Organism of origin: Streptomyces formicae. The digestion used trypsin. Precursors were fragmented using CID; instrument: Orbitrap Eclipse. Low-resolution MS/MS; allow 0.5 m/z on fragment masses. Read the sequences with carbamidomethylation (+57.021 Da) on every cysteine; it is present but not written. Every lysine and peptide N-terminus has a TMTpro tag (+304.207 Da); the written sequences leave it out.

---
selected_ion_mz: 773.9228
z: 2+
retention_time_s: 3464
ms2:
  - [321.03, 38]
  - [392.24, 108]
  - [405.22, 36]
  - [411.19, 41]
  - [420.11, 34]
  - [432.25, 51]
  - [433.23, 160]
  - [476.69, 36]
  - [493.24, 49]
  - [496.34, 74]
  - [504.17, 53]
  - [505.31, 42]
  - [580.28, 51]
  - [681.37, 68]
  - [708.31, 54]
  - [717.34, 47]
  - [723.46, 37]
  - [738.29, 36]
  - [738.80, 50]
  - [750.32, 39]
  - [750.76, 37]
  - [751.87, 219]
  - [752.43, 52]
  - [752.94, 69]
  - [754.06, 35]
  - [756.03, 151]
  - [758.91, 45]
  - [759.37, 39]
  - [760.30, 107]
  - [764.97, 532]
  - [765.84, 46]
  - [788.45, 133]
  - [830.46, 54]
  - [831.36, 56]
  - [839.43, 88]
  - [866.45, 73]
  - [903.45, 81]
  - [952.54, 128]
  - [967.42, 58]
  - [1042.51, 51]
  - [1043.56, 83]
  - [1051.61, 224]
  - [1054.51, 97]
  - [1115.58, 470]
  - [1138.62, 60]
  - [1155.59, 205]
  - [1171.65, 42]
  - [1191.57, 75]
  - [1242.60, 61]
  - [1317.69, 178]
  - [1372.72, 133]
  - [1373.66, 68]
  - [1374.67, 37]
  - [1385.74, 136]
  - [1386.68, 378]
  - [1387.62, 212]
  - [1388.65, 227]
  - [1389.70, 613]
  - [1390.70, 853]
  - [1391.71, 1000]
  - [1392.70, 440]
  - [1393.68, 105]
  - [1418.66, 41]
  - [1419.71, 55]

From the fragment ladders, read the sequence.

The precursor appears at m/z 773.9228 with charge 2+; its neutral mass is 1545.831 Da.

y ladder, starting at 19.018 for water plus a proton, read from the C-terminus:
y ion 496.34: +477.32 = a stretch that the mass alone does not identify
y ion 708.31: +211.97 = a mass that would fit D + P, or L/I + V
y ion 866.45: +158.14 = a mass that would fit A + S, or G + T
y ion 967.42: +100.97 = T
y ion 1054.51: +87.09 = S
y ion 1155.59: +101.08 = T
End of the y ladder to MH+: 391.25 = S with the terminal +304.21

The b series goes from the N-terminus, and its starting value is a proton (1.007):
b1 392.24: +391.23 = S with the terminal +304.21
b2 493.24: +101.00 = T
b3 580.28: +87.04 = S
b4 681.37: +101.09 = T
b6 839.43: +158.06 = a mass that would fit A + S, or G + T
b7 952.54: +113.11 = L/I
b8 1051.61: +99.07 = V
b9 1138.62: +87.01 = S
b11 1372.72: +234.10 = a mass that would fit A + Y, or F + S, or H + P, or M(+15.99) + S
From the end of the b ladder to the whole peptide (MH+, less water): 156.11 = R

Sequence with mass gaps: STST[gap 158.06]LVS[gap 234.10]R. Mass does not tell L from I, so L stands for either.

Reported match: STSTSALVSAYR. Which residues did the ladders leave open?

SA weighs 158.069, for the gap of 158.06.
AY weighs 234.100, for the gap of 234.10.
Total: 1545.832 Da calculated, 1545.831 Da from the precursor.

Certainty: very high
Assignments:
ion	m/z
precursor-H2O++	764.97
b8	1051.61
y11	1155.59
b11	1372.72
b7	952.54
b1	392.24
y10	1054.51
b6	839.43
b10-H2O	1191.57
y4	496.34
y8	866.45
b11 M+1	1373.66
b4	681.37
b9	1138.62
y9	967.42
y6	708.31
b3	580.28
b2	493.24
b5-H2O	750.32